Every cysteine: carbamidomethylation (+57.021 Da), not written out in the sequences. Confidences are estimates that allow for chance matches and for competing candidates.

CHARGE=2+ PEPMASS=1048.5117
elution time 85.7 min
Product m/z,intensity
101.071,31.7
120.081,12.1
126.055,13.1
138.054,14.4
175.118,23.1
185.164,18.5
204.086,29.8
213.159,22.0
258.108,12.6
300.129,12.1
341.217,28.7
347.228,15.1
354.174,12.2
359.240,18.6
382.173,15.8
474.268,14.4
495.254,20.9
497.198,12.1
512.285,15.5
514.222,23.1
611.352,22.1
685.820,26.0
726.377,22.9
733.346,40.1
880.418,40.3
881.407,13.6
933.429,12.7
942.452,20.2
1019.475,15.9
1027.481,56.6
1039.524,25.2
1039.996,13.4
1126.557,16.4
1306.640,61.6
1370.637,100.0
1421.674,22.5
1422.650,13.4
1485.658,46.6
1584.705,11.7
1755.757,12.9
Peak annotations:
| m/z | ion |
|---|---|
| 175.118 | y(1)+ +R |
| 359.240 | y(3)+ +AI |
| 474.268 | y(4)+ +D |
| 733.346 | y(7)+ +GSD |
| 880.418 | y(8)+ +F |
| 1027.481 | y(9)+ +F |
| 1126.557 | y(10)+ +V |
| 1370.637 | y(12)+ +PM(ox) |
| 685.820 | y(12)++ |
| 1485.658 | y(13)+ +D |
| 1584.705 | y(14)+ +V |
| 942.452 | y(17)++ +QGN |
| 213.159 | b(2)+ +VL |
| 341.217 | b(3)+ +Q |
| 512.285 | b(5)+ +GN |
| 611.352 | b(6)+ +V |
| 726.377 | b(7)+ +D |
| 1306.640 | y(12)-CH4SO+ |
| 1421.674 | y(13)-CH4SO+ |
| 933.429 | y(17)-H2O++ |
| 495.254 | b(5)-NH3+ |
| 185.164 | a(2)+ |
| 1039.524 | precursor-H2O++ |
| 1039.996 | precursor-NH3++ |
| 300.129 | internal QGN |
| 101.071 | immonium Q |
| 120.081 | immonium F |
ID: VLQGNVDPM(ox)VFFGSDDAIR (prob. 99%)
Monoisotopic mass: 2095.0044 Da; Explained intensity: 79%; Backbone bonds with an ion: 12 of 18; Protein match: Uroporphyrinogen decarboxylase (AXG93_4170s1160, A0A176VNX3); Location: 347-365; Organism: Marchantia polymorpha; Observed mass: 2095.009 Da

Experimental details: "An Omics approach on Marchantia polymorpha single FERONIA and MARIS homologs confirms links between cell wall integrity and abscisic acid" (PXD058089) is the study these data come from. Species of origin: Marchantia polymorpha. Sample conditions: run type: fraction series; material: thallus with rhizoids; pooled conditions: Tak-1, Tak-2, Mpfer-1, Mpmri-1; extract: strong cation exchange fractionation; fraction: SCX fraction 5. The proteins were cleaved with trypsin. Recorded with HCD fragmentation (instrument: Q Exactive Plus).